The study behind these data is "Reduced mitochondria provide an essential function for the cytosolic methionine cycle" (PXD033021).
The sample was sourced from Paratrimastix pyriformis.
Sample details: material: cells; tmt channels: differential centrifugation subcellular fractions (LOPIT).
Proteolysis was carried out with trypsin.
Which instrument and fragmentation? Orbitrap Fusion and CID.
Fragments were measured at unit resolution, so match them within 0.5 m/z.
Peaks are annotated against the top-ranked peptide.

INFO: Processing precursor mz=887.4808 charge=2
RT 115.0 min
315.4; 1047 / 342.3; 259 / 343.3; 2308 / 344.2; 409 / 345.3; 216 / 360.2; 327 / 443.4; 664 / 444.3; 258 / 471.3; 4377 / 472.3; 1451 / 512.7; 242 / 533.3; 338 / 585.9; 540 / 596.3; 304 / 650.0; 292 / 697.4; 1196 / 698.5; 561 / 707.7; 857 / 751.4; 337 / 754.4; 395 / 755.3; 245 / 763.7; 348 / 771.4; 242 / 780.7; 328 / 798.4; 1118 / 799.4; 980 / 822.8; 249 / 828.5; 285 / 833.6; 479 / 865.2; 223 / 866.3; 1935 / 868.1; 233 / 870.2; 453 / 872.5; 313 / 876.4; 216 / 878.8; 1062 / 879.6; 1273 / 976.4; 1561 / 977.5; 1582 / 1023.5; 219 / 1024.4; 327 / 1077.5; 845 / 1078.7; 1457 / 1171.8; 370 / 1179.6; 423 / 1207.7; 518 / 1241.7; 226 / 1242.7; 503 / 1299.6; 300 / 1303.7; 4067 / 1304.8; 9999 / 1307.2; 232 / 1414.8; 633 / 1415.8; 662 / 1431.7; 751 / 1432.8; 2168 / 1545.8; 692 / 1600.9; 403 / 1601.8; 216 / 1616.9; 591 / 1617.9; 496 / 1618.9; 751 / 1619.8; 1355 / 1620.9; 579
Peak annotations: 533.3 [y5]; 751.4 [y7]; 879.6 [y8]; 976.4 [y9]; 1077.5 [y10]; 1303.7 [y12]; 1431.7 [y13]; 343.3 [b1]; 471.3 [b2]; 697.4 [b4]; 798.4 [b5]; 1023.5 [b7]; 1241.7 [b9]; 1414.8 [y13-NH3]; 315.4 [a1]; 443.4 [a2]; 878.8 [prec-H2O²⁺]; 472.3 [b2 13C]; 698.5 [b4 13C]; 1415.8 [y13-NH3 13C]
Candidate: (tmt)-LQPETPQFAGMLGR
Assignment confidence: confident, 99%
Alternative assignments: none in contention
Molecular formula: C76[13C]4H129N20[15N]O22S
Calculated mass: 1772.9446 Da
Matched intensity: 42%
Backbone bonds with an ion: 7 of 13
Source protein: E3 ubiquitin-protein ligase (PAPYR_5673, A0ABQ8UGX6)
Position in protein: 1091-1104
Species: Paratrimastix pyriformis
Measured neutral mass: 1772.947 Da